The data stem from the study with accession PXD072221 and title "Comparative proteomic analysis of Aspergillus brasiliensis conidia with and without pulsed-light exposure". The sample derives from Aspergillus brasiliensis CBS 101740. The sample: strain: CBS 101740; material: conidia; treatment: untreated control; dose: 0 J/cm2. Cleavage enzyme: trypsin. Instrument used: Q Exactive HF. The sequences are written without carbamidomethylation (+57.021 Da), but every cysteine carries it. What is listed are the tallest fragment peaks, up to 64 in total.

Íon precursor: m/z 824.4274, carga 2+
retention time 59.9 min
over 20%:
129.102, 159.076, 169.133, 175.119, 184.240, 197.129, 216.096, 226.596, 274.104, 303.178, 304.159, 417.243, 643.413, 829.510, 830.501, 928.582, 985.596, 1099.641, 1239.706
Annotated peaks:
| m/z | ion |
|---|---|
| 829.510 | y_7 |
| 985.596 | y_9 |
| 274.104 | b_3 |
| 643.413 | y_5 |
| 928.582 | y_8 |
| 1099.641 | y_10 |
| 175.119 | y_1 |
| 304.159 | y_2 |
| 1239.706 | y_12-CH4SO |
| 159.076 | b_2 |
| 417.243 | y_3 |
Call: TGDAGM[Oxidation]NGVSVLLIER - 90%
PTMs: oxidation on M6 | Elemental formula: C68H118N20O25S | Calculated monoisotopic mass: 1646.8298 Da | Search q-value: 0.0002 | Protein: Cytochrome b5 heme-binding domain-containing protein (ASPBRDRAFT_126574, A0A1L9UHI3) | Species: Aspergillus brasiliensis | Neutral mass: 1646.840 Da | Order not fixed by the main ion series: T1-G2, A4-M6, S10-V11